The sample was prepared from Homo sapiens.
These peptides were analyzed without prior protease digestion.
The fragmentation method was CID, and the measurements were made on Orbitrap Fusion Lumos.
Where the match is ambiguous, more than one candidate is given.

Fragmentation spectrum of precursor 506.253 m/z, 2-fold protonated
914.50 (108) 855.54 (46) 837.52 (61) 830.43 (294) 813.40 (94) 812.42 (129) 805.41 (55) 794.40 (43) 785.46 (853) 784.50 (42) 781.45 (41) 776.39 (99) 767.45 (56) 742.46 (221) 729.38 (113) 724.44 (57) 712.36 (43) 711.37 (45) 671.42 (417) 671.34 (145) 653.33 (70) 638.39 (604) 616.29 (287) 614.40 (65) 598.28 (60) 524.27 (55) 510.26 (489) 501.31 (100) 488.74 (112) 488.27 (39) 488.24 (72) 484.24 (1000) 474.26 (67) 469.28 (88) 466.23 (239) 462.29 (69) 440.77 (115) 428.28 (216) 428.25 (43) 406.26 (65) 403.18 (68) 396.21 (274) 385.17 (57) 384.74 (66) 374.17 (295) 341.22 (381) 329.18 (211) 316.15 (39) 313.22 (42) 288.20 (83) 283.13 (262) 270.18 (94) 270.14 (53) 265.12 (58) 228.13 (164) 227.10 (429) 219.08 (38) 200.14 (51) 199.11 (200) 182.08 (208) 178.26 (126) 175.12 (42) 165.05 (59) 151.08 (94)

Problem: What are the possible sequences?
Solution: STVDVNLTY 0.99

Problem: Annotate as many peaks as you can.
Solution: b5-H2O at 484.24 | y4 at 510.26 | b8 at 830.43 | b6 at 616.29 | y3 at 396.21 | y2 at 283.13 | int. NLT at 329.18 | y1 at 182.08 | b8-H2O at 812.42 | b7 at 729.38 | b8-NH3 at 813.40 | b4 at 403.18 | b6-H2O at 598.28 | y2-H2O at 265.12 | b4-H2O at 385.17 | y7-H2O at 805.41 | b3-H2O at 270.14 | b7-H2O at 711.37 | int. VNLT at 428.25 | b7-NH3 at 712.36 | int. TVD at 316.15

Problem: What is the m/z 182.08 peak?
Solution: m/z 182.08 is labelled y1, which refers to the last residue (Y), charge 1+.

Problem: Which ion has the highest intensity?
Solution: For m/z 484.24, the assignment is b5-H2O: the first 5 residues (STVDV), charge 1+ after loss of water.